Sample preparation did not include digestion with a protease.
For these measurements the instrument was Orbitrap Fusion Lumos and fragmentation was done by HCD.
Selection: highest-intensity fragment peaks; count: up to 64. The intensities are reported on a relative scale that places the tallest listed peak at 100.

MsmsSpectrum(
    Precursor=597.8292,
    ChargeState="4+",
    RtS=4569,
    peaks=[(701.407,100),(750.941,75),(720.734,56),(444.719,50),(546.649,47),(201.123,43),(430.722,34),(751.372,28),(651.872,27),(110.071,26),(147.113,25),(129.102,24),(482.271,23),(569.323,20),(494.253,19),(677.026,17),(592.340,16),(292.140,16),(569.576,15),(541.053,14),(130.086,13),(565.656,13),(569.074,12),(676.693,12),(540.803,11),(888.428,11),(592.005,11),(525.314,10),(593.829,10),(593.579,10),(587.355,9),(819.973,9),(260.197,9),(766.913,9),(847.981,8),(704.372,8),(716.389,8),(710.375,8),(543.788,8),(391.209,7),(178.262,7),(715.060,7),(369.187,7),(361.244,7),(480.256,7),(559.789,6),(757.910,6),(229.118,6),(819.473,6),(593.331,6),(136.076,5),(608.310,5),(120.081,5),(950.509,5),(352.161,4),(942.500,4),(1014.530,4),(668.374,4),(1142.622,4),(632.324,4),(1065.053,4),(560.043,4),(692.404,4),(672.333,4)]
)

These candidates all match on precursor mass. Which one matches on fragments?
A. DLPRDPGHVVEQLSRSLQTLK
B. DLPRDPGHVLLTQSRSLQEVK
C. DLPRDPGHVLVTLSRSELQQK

(A)
Matched b and y ions per candidate: 26 for A, 15 for B and 14 for C.

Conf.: 99%
Explained peaks: 110.071 Imm-H, 129.102 y1-H2O, 130.086 y1-NH3, 147.113 y1, 201.123 a2, 229.118 b2, 260.197 y2, 292.140 internal PGH, 361.244 y3, 369.187 internal PRD, 391.209 internal PGHV, 444.719 b8(2+), 482.271 b4, 494.253 b9(2+), 540.803 y19(4+), 541.053 y19(4+)+i, 543.788 b10(2+), 546.649 y14(3+), 565.656 y15(3+), 569.074 y20(4+), 569.323 y20(4+)+i, 569.576 y20(4+)+2i, 587.355 y10(2+), 593.331 precursor-H2O(4+), 593.579 precursor-NH3(4+), 593.829 precursor-NH3(4+)+i, 608.310 b11(2+), 651.872 y11(2+), 672.333 b12(2+), 676.693 b18(3+), 677.026 b18(3+)+i, 692.404 y12-H2O(2+), 701.407 y12(2+), 710.375 b19(3+), 720.734 y19(3+), 750.941 y13(2+), 751.372 b7, 819.473 y14(2+), 819.973 y14(2+)+i, 847.981 y15(2+), 888.428 b8, 950.509 b17(2+), 1014.530 b18(2+), 1065.053 b19(2+)